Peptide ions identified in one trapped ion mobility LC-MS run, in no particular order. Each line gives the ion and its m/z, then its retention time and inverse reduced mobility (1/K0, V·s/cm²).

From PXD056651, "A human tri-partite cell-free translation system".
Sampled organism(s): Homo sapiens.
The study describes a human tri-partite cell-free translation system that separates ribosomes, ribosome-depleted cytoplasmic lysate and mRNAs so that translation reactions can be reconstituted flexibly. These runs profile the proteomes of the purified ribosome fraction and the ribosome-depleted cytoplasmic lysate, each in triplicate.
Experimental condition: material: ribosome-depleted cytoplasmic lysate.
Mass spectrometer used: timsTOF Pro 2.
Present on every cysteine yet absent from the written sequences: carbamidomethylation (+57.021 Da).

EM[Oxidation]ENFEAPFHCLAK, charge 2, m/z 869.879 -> 1/K0 1.064, RT 61.4 min
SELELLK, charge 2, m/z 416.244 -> 1/K0 0.806, RT 54.2 min
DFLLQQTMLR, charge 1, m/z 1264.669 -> 1/K0 1.545, RT 86.4 min
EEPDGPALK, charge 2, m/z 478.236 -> 1/K0 0.786, RT 23.0 min
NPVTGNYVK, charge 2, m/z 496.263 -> 1/K0 0.803, RT 26.0 min
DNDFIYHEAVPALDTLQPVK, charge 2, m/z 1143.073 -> 1/K0 1.243, RT 92.1 min
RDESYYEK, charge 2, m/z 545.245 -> 1/K0 0.850, RT 10.5 min
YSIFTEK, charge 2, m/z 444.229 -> 1/K0 0.764, RT 46.1 min
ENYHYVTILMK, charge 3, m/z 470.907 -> 1/K0 0.816, RT 62.2 min
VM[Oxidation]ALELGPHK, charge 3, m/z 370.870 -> 1/K0 0.702, RT 36.5 min
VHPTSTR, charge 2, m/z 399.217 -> 1/K0 0.742, RT 4.8 min
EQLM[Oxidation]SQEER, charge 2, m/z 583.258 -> 1/K0 0.886, RT 11.6 min
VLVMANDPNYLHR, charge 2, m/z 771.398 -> 1/K0 1.083, RT 53.7 min
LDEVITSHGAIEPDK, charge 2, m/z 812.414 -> 1/K0 1.085, RT 45.2 min
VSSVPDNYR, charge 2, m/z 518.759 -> 1/K0 0.843, RT 24.0 min
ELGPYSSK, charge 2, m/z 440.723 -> 1/K0 0.767, RT 21.4 min
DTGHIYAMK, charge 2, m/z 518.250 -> 1/K0 0.832, RT 24.8 min
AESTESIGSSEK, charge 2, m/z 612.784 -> 1/K0 0.859, RT 13.6 min
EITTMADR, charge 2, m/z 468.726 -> 1/K0 0.777, RT 23.0 min
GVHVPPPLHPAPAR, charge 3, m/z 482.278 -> 1/K0 0.868, RT 35.0 min
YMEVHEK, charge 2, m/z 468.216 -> 1/K0 0.801, RT 12.1 min
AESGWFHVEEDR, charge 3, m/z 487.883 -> 1/K0 0.782, RT 49.8 min
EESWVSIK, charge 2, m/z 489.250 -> 1/K0 0.829, RT 50.5 min
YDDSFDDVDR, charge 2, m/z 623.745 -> 1/K0 0.900, RT 39.4 min
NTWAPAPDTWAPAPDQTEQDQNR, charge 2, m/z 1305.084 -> 1/K0 1.265, RT 71.4 min
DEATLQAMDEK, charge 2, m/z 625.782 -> 1/K0 0.911, RT 36.8 min
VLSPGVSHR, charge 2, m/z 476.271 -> 1/K0 0.814, RT 15.6 min
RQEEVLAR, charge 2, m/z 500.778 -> 1/K0 0.847, RT 13.3 min
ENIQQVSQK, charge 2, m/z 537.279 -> 1/K0 0.846, RT 15.4 min
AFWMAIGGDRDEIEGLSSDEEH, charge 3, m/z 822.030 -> 1/K0 1.043, RT 86.2 min
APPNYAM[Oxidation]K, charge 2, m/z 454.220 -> 1/K0 0.770, RT 13.5 min
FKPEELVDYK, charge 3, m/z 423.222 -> 1/K0 0.748, RT 53.9 min
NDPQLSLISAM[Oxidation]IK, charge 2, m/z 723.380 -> 1/K0 1.005, RT 74.8 min
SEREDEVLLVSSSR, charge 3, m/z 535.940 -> 1/K0 0.818, RT 44.3 min
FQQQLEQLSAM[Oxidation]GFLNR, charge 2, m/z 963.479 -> 1/K0 1.117, RT 80.6 min
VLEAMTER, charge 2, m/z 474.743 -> 1/K0 0.807, RT 31.3 min
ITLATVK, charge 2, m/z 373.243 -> 1/K0 0.722, RT 37.7 min
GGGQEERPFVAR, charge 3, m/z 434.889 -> 1/K0 0.766, RT 20.8 min
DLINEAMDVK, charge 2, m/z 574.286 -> 1/K0 0.878, RT 69.5 min
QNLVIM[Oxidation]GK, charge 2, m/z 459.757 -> 1/K0 0.794, RT 28.8 min
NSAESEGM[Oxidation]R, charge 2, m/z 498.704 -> 1/K0 0.782, RT 7.8 min
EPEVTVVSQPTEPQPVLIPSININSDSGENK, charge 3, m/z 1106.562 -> 1/K0 1.091, RT 97.1 min
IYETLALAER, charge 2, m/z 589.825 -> 1/K0 0.918, RT 60.5 min
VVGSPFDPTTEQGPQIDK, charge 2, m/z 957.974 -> 1/K0 1.119, RT 64.4 min
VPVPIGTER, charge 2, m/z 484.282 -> 1/K0 0.817, RT 43.5 min
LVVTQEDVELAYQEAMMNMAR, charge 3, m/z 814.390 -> 1/K0 1.055, RT 104.2 min
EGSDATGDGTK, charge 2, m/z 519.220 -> 1/K0 0.797, RT 5.2 min
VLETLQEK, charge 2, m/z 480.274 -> 1/K0 0.807, RT 30.6 min
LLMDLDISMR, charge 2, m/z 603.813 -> 1/K0 0.897, RT 90.4 min
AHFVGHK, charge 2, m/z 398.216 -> 1/K0 0.725, RT 6.7 min
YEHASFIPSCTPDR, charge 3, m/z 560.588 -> 1/K0 0.795, RT 45.9 min
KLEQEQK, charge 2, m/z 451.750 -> 1/K0 0.795, RT 3.9 min
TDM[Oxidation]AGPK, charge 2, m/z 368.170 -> 1/K0 0.690, RT 6.0 min
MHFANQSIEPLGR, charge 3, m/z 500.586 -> 1/K0 0.798, RT 52.1 min
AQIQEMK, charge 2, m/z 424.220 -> 1/K0 0.746, RT 16.4 min
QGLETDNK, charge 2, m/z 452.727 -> 1/K0 0.781, RT 10.4 min
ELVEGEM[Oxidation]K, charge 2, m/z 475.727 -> 1/K0 0.797, RT 16.2 min
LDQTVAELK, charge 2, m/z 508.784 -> 1/K0 0.838, RT 38.9 min
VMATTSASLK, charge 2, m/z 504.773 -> 1/K0 0.830, RT 26.8 min
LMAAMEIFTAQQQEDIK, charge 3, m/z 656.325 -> 1/K0 0.903, RT 89.4 min
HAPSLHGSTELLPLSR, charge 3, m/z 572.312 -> 1/K0 0.864, RT 54.2 min
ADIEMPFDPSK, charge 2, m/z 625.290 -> 1/K0 0.889, RT 71.2 min
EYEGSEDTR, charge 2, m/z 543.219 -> 1/K0 0.824, RT 9.7 min
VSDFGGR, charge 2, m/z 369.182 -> 1/K0 0.705, RT 15.1 min